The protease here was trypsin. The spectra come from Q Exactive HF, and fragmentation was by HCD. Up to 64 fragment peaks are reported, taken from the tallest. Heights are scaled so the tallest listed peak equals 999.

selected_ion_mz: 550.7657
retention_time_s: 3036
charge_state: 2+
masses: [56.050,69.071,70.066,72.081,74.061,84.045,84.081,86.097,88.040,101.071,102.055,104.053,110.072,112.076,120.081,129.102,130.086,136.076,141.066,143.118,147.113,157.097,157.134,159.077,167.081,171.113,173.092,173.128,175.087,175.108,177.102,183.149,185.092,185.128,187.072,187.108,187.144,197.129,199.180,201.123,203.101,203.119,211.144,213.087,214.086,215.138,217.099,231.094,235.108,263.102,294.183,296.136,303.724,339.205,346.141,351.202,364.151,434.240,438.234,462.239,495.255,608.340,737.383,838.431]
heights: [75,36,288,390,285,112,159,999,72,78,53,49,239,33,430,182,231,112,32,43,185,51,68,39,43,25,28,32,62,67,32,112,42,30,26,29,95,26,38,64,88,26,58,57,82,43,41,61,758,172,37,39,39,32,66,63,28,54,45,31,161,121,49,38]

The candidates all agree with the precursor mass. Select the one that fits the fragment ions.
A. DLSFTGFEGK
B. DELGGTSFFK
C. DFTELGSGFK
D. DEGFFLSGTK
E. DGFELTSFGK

Candidate C, DFTELGSGFK. Ion types: b and y; matched: 1 for A, 2 for B, 10 for C, 1 for D and 3 for E.

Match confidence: 0.99
Assignments: 147.113 = y1; 294.183 = y2; 351.202 = y3; 438.234 = y4; 495.255 = y5; 608.340 = y6; 737.383 = y7; 838.431 = y8; 263.102 = b2; 364.151 = b3; 129.102 = y1-H2O; 130.086 = y1-NH3; 346.141 = b3-H2O; 88.040 = a1; 235.108 = a2; 143.118 = internal LG-CO; 171.113 = internal LG; 74.061 = imm. T; 84.045 = imm. E-H2O; 84.081 = imm. K-NH3; 86.097 = imm. L/I; 102.055 = imm. E; 120.081 = imm. F